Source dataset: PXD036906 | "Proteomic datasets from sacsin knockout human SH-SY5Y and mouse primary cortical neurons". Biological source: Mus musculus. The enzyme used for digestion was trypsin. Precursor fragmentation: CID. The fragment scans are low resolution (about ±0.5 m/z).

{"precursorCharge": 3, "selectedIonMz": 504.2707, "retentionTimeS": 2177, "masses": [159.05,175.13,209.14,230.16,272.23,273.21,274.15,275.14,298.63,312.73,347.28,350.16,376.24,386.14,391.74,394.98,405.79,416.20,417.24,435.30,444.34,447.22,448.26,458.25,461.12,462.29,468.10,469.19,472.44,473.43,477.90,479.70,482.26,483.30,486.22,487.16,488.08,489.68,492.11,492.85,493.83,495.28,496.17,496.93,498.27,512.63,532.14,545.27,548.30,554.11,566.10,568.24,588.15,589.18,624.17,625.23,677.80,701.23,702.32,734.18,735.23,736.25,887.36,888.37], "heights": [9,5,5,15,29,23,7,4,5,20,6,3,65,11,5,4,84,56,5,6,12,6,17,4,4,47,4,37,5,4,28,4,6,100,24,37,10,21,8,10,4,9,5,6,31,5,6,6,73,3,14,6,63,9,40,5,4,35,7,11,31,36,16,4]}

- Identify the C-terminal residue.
  Arginine [R].

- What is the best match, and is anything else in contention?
  [TMT6plex]-ADAHWITTPNR (high, 99%)

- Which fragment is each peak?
  159.05: immonium W | 175.13: y1 | 312.73: b4^2+ | 386.14: y3 | 405.79: b5^2+ | 416.20: b2 | 417.24: b2 13C | 444.34: y7^2+ | 462.29: b6^2+ | 469.19: b3-H2O or y4-H2O | 487.16: y4 or b3 | 498.27: precursor-H2O^3+ | 548.30: y9^2+ | 588.15: y5 | 589.18: y5 13C | 624.17: b4 | 625.23: b4 13C | 701.23: y6 | 702.32: y6 13C | 887.36: y7 | 888.37: y7 13C

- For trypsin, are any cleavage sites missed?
  No missed cleavages.

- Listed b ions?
  b2, b4, b5 and b6.